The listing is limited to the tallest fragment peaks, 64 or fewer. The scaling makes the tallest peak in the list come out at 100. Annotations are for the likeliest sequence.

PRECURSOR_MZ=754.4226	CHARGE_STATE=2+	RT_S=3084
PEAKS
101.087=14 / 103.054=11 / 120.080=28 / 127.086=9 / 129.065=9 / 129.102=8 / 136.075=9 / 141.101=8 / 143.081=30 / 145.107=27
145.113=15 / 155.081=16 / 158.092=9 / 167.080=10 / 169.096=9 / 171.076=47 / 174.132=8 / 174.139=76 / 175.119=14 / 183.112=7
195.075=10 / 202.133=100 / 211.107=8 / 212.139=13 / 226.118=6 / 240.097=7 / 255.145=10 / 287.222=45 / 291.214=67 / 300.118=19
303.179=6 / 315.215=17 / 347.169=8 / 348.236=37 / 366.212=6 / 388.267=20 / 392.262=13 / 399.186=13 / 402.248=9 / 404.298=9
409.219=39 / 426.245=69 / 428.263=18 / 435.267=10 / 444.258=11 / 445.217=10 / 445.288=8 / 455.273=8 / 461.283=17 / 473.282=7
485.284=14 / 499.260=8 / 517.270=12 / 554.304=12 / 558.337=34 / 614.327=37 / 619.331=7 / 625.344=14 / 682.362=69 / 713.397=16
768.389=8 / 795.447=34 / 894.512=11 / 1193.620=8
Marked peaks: {"y_1+ +R": 175.119, "y_4+ +PGP": 426.245, "y_5+ +Q": 554.304, "y_6+ +A": 625.344, "y_7+ +G": 682.362, "y_8+ +L": 795.447, "y_9+ +V": 894.512, "y_12+ +P[Oxidation]GE": 1193.620, "b_1+ +[iTRAQ4plex]-G": 202.133, "b_2+ +L": 315.215, "b_3+ +P[Oxidation]": 428.263, "b_4+ +G": 485.284, "b_5+ +E": 614.327, "b_6+ +V": 713.397, "y_1-NH3+": 158.092, "y_2-NH3+": 255.145, "y_4-NH3+": 409.219, "a_1+": 174.139, "a_2+": 287.222, "internal PG-CO": 127.086, "internal GA": 129.065, "internal P[Oxidation]G-CO": 143.081, "internal PG": 155.081, "internal P[Oxidation]G": 171.076, "internal QP": 226.118, "internal P[Oxidation]GE": 300.118, "internal P[Oxidation]GEV": 399.186}
Peptide: [iTRAQ4plex]-GLP[Oxidation]GEVLGAQPGPR
P(correct): 0.90
Next best: none close
Mods: an iTRAQ 4-plex tag on the N-terminus and oxidation on P3
Theoretical neutral mass: 1506.8276 Da
Precursor error: +2.0 ppm
Intensity explained: 60%
Bonds covered: 11 of 13
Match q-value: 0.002
Protein: Collagen alpha-2(IV) chain (COL4A2, P08572)
Organism: Homo sapiens
Precursor neutral mass: 1506.831 Da
Residues the ladder does not order: P11-P13

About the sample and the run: The sample material stems from Homo sapiens. Recorded for this sample: material: brain vessel tissue; groups in itraq mix: control and three intracranial aneurysm subgroups (pooled). Digested with trypsin. Which instrument and fragmentation? LTQ Orbitrap and HCD.